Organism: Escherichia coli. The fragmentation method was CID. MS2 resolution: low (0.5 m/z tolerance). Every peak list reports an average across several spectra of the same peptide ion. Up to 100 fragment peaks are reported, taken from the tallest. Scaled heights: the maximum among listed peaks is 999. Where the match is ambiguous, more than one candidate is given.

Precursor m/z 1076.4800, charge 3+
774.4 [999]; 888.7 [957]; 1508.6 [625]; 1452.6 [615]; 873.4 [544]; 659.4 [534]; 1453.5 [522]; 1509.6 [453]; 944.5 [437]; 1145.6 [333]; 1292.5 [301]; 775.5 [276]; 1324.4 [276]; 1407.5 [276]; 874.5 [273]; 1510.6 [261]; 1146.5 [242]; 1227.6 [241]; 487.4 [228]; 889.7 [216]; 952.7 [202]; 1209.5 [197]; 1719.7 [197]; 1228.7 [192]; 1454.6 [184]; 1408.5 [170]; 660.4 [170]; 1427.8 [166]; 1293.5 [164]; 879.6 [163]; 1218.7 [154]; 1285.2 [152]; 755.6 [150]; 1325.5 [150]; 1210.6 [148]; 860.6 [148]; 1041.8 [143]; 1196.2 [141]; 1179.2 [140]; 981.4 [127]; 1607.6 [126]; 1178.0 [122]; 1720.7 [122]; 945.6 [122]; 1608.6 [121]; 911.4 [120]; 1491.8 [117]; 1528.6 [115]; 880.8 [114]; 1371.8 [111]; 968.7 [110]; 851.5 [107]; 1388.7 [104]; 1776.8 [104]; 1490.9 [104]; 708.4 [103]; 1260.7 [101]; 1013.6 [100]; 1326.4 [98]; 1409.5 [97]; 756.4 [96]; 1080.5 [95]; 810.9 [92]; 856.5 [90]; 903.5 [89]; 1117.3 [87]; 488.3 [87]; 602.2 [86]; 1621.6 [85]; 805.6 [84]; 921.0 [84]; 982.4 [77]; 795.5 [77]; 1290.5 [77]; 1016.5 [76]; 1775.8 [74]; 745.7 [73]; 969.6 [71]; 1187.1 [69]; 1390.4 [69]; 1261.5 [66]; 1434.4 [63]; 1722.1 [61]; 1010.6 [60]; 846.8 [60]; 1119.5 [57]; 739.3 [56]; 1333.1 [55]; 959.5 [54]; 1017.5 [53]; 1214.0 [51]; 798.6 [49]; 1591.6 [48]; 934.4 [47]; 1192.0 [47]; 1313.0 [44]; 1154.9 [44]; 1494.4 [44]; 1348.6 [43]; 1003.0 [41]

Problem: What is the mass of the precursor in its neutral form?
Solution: 3226.418 Da, from (m/z − 1.00728) × 3.

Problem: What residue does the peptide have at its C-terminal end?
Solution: Arginine, i.e. R.

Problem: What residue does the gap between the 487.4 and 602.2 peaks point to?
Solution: The gap amounts to 114.8; the matching residue is aspartate (D) at residue mass 115.0.

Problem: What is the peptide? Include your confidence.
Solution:
* YM[Oxidation]HLFSGEVEDQPAVTDM[Oxidation]SNAVDGDLQAR (0.98)

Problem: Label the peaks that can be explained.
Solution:
- 487.4: y4
- 488.3: y4 isotope
- 602.2: y5
- 659.4: y6
- 660.4: y6 isotope
- 708.4: b5
- 774.4: y7
- 810.9: b14++
- 851.5: b15-H2O++
- 860.6: b15++
- 873.4: y8
- 874.5: y8 isotope
- 888.7: y17++
- 911.4: b16++
- 944.5: y9
- 945.6: y9 isotope
- 952.7: y18++
- 959.5: b17-H2O++
- 968.7: b17++
- 981.4: b8
- 982.4: b8 isotope
- 1041.8: b18++
- 1080.5: b9
- 1145.6: y11
- 1146.5: y11 isotope
- 1178.0: b21++
- 1209.5: b10
- 1210.6: b10 isotope
- 1218.7: b22-H2O++
- 1227.6: b22++
- 1260.7: y24++
- 1285.2: b23++
- 1292.5: y12
- 1293.5: y12 isotope
- 1407.5: y13
- 1408.5: y13 isotope
- 1427.8: b26++
- 1452.6: b12
- 1453.5: b12 isotope
- 1491.8: b27++
- 1508.6: y14
- 1509.6: y14 isotope
- 1607.6: y15
- 1608.6: y15 isotope
- 1719.7: b15
- 1720.7: b15 isotope
- 1775.8: y17

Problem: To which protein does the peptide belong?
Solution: UPF0502 protein YceH (yceH, P29217), residues 163 to 191.

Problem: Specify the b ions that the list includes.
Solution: b5, b8, b9, b10, b12, b14, b15, b16, b17, b18, b21, b22, b23, b26 and b27.

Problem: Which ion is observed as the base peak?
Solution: The signal at m/z 774.4 corresponds to y7, namely the last 7 residues (DGDLQAR), charge 1+.

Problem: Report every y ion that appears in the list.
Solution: y4, y5, y6, y7, y8, y9, y11, y12, y13, y14, y15, y17, y18 and y24.